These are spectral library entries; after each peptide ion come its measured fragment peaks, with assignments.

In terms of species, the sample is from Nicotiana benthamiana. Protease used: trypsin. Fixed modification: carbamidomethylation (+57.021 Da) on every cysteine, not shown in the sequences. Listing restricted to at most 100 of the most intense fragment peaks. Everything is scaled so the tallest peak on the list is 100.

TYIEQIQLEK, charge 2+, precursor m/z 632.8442
227.172 (I=11)
237.120 (I=24) [a2]
248.159 (I=13)
249.159 (I=11)
265.121 (I=16) [b2]
266.272 (I=4)
361.244 (I=44)
385.173 (I=3)
389.230 (I=8)
406.200 (I=19)
449.244 (I=8)
452.120 (I=8)
455.211 (I=9)
474.321 (I=13)
474.337 (I=5)
475.331 (I=8)
479.248 (I=4)
481.283 (I=5)
481.324 (I=5)
483.114 (I=7)
483.267 (I=5)
484.270 (I=7)
500.795 (I=11) [y8^2]
508.240 (I=8)
509.756 (I=8)
517.299 (I=17) [y4]
522.762 (I=22)
524.274 (I=4)
534.650 (I=4)
545.759 (I=12)
546.134 (I=7)
571.187 (I=5)
572.188 (I=6)
573.789 (I=3)
576.801 (I=13)
577.312 (I=8)
582.823 (I=5)
594.320 (I=5)
599.284 (I=9)
600.189 (I=8)
610.283 (I=10)
612.326 (I=6)
613.339 (I=7)
617.290 (I=1) [b5-H2O]
624.778 (I=9)
630.337 (I=5)
630.378 (I=26) [y5]
635.298 (I=6) [b5]
640.226 (I=5)
658.230 (I=9)
667.418 (I=9)
706.378 (I=6)
725.428 (I=12)
742.419 (I=5)
745.385 (I=4)
748.370 (I=7)
758.437 (I=62) [y6]
791.239 (I=6)
792.244 (I=6)
792.266 (I=9)
800.318 (I=7)
838.447 (I=6)
845.375 (I=5)
852.428 (I=7)
862.456 (I=7)
870.494 (I=2)
881.422 (I=6)
887.483 (I=100) [y7]
888.445 (I=7)
904.334 (I=10)
915.310 (I=9)
918.436 (I=7)
944.411 (I=8)
944.450 (I=5)
983.551 (I=4) [y8-NH3]
1000.404 (I=4)
1000.560 (I=64) [y8]
1001.475 (I=9)
1001.593 (I=6)
1018.400 (I=8)
1046.466 (I=12)
1053.514 (I=6)
1099.491 (I=5)
1117.491 (I=11)
Conf.: secure

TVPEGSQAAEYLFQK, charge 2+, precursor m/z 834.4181
275.178 (I=1)
277.118 (I=1)
279.134 (I=1)
282.129 (I=1)
284.084 (I=2)
301.110 (I=2)
358.214 (I=1)
371.118 (I=2)
372.152 (I=3)
373.166 (I=1)
388.152 (I=6)
388.181 (I=2)
389.214 (I=2) [LFQ internal]
422.242 (I=5) [y3]
438.199 (I=3)
439.196 (I=1)
439.210 (I=3)
441.207 (I=1)
450.252 (I=1)
468.204 (I=1)
501.257 (I=3)
505.196 (I=1)
507.186 (I=1)
513.194 (I=1)
515.207 (I=2)
518.202 (I=1)
518.678 (I=1)
527.176 (I=1)
535.211 (I=4)
535.321 (I=4) [y4]
539.241 (I=2)
548.207 (I=2)
552.243 (I=7)
557.239 (I=2)
565.285 (I=1)
571.253 (I=2)
587.296 (I=1)
596.257 (I=2)
602.760 (I=1)
604.287 (I=1)
617.290 (I=1)
625.262 (I=1)
630.290 (I=1)
641.302 (I=2)
643.308 (I=2)
650.301 (I=1)
652.217 (I=1)
659.294 (I=1)
665.320 (I=2)
666.804 (I=1)
680.804 (I=2)
684.821 (I=3)
688.666 (I=2)
691.834 (I=1)
696.291 (I=2)
700.340 (I=3)
707.286 (I=1)
710.370 (I=1)
711.291 (I=3)
721.474 (I=2)
724.330 (I=2)
728.329 (I=3)
729.326 (I=7)
740.326 (I=1)
757.327 (I=1)
757.405 (I=1)
769.354 (I=1)
778.878 (I=1)
783.338 (I=2)
784.396 (I=2)
813.287 (I=1)
814.387 (I=3)
815.366 (I=4)
822.406 (I=1)
826.414 (I=1)
860.359 (I=1)
866.390 (I=1)
887.343 (I=1)
898.468 (I=2) [y7]
911.392 (I=6)
945.410 (I=1)
957.448 (I=1)
969.497 (I=2) [y8]
983.428 (I=2)
986.435 (I=1)
999.438 (I=6)
1043.510 (I=1)
1046.477 (I=2)
1097.547 (I=1) [y9]
1097.869 (I=1)
1112.521 (I=6)
1115.533 (I=4)
1184.559 (I=1)
1184.590 (I=4) [y10]
1190.504 (I=1)
1228.580 (I=3) [b12-H2O]
1233.569 (I=1)
1241.611 (I=3) [y11]
1467.712 (I=100) [y13]
1467.724 (I=3)
Conf.: secure

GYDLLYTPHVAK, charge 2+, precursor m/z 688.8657
261.158 (I=9)
262.773 (I=1)
279.097 (I=11) [YD internal]
317.213 (I=18) [y3]
334.182 (I=4)
336.118 (I=11) [b3]
382.373 (I=1)
403.199 (I=10)
404.179 (I=10)
405.221 (I=11)
417.227 (I=9)
419.235 (I=4)
435.230 (I=7)
437.249 (I=4) [y4-NH3]
450.198 (I=7)
454.281 (I=8) [y4]
506.265 (I=6)
517.264 (I=23)
518.277 (I=16)
539.245 (I=12)
544.278 (I=7) [b5-H2O]
551.332 (I=65) [y5]
562.288 (I=11) [b5]
569.818 (I=11) [y10-H2O^2]
579.325 (I=10)
599.299 (I=12)
641.346 (I=4)
652.374 (I=23) [y6]
669.330 (I=7)
679.877 (I=13)
707.344 (I=6) [b6-H2O]
712.401 (I=6)
721.364 (I=8)
725.348 (I=6) [b6]
726.353 (I=8)
727.269 (I=1)
731.341 (I=4)
771.403 (I=12)
782.410 (I=17)
797.382 (I=6)
797.431 (I=9) [y7-H2O]
815.439 (I=100) [y7]
852.405 (I=6)
910.511 (I=5) [y8-H2O]
920.502 (I=8)
928.526 (I=43) [y8]
1011.526 (I=3)
1041.629 (I=9) [y9]
1156.613 (I=2)
1156.650 (I=3) [y10]
1352.684 (I=1)
Conf.: secure

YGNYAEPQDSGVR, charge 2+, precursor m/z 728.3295
331.205 (I=10) [y3]
335.137 (I=10) [b3]
379.222 (I=7)
389.202 (I=6)
400.407 (I=2)
407.155 (I=3)
454.805 (I=4)
473.216 (I=4)
479.193 (I=5)
497.226 (I=3)
498.199 (I=8) [b4]
499.198 (I=9)
501.186 (I=1)
508.183 (I=4)
519.187 (I=3)
524.209 (I=6)
533.264 (I=3) [y5]
534.264 (I=4)
535.216 (I=14)
536.281 (I=5)
538.280 (I=7)
541.246 (I=4)
556.281 (I=6)
579.731 (I=4)
591.790 (I=5)
591.809 (I=5)
600.286 (I=5)
606.188 (I=3)
609.230 (I=5)
609.308 (I=7)
610.221 (I=5)
618.280 (I=4) [y11^2]
628.805 (I=6)
637.271 (I=6)
646.802 (I=4) [y12^2]
647.359 (I=4)
654.265 (I=3)
658.325 (I=4)
670.279 (I=2)
674.343 (I=4)
682.267 (I=4)
685.300 (I=3)
698.273 (I=3) [b6]
699.293 (I=4)
700.284 (I=3)
700.792 (I=5)
711.331 (I=5)
713.359 (I=4)
750.421 (I=3)
758.384 (I=77) [y7]
759.320 (I=2)
760.366 (I=3)
764.290 (I=2)
809.382 (I=5)
839.414 (I=4)
852.368 (I=7)
861.938 (I=6)
869.412 (I=9) [y8-H2O]
887.427 (I=21) [y8]
895.420 (I=5)
898.408 (I=2)
901.435 (I=2)
912.436 (I=3)
958.463 (I=33) [y9]
986.445 (I=1)
997.395 (I=5)
1069.287 (I=3)
1075.435 (I=4)
1075.766 (I=5)
1076.530 (I=4)
1121.525 (I=12) [y10]
1122.510 (I=1)
1142.499 (I=3)
1243.545 (I=3)
1292.565 (I=1) [y12]
1454.657 (I=100)
Conf.: secure